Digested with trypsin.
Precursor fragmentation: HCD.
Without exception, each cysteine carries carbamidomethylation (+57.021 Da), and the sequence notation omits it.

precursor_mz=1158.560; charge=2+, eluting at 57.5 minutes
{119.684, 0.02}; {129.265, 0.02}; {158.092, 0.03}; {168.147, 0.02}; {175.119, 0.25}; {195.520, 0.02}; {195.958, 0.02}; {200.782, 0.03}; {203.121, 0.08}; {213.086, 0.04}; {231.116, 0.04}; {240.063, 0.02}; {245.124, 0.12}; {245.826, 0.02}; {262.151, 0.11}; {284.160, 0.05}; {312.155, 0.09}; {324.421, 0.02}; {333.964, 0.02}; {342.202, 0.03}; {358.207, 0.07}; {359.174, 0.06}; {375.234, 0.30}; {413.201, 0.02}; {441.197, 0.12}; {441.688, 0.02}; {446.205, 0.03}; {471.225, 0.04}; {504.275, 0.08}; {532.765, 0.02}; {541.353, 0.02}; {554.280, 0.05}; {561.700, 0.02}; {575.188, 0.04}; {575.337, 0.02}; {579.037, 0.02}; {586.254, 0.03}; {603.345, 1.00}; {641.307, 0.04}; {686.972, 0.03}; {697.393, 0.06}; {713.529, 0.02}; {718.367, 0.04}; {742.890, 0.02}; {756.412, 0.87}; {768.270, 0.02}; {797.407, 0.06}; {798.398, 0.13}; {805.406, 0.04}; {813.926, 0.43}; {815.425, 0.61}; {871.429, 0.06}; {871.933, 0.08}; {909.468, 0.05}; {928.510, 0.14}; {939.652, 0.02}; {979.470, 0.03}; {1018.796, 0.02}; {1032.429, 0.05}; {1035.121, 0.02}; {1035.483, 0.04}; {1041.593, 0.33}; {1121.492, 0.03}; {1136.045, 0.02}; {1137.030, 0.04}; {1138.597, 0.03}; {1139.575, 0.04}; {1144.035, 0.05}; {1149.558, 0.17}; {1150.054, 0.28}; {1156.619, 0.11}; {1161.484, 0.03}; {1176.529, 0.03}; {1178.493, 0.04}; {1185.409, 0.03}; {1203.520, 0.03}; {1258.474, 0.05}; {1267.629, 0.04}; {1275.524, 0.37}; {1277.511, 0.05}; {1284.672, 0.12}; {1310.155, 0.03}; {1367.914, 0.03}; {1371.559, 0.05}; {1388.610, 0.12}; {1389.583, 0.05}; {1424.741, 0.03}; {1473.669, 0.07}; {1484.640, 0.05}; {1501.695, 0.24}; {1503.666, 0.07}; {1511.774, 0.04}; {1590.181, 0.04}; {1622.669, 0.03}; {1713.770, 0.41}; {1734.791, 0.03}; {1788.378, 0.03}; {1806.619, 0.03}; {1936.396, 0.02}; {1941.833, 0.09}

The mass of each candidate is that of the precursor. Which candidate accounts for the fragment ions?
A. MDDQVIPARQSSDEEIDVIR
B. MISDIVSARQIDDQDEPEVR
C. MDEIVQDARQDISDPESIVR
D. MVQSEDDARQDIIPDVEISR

Answer D: MVQSEDDARQDIIPDVEISR. The counts of b and y ions that match are 1 for A, 1 for B, 5 for C and 22 for D.

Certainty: confident, 99%
Explained peaks: 175.119 y1 | 262.151 y2 | 375.234 y3 | 504.275 y4 | 603.345 y5 | 718.367 y6 | 815.425 y7 | 928.510 y8 | 1041.593 y9 | 1156.619 y10 | 1284.672 y11 | 756.412 y13++ | 813.926 y14++ | 871.429 y15++ | 979.470 y17++ | 231.116 b2 | 359.174 b3 | 446.205 b4 | 1275.524 b11 | 1388.610 b12 | 1501.695 b13 | 1713.770 b15 | 158.092 y1-NH3 | 245.124 y2-NH3 | 358.207 y3-NH3 | 797.407 y7-H2O | 798.398 y7-NH3 | 1138.597 y10-H2O | 805.406 y14-NH3++ | 203.121 a2 | 1149.558 prec-H2O++ | 1150.054 prec-NH3++ | 213.086 internal PD | 312.155 internal PDV | 342.202 internal DII | 441.197 internal PDVE | 554.280 internal PDVEI | 871.933 y15++ iso1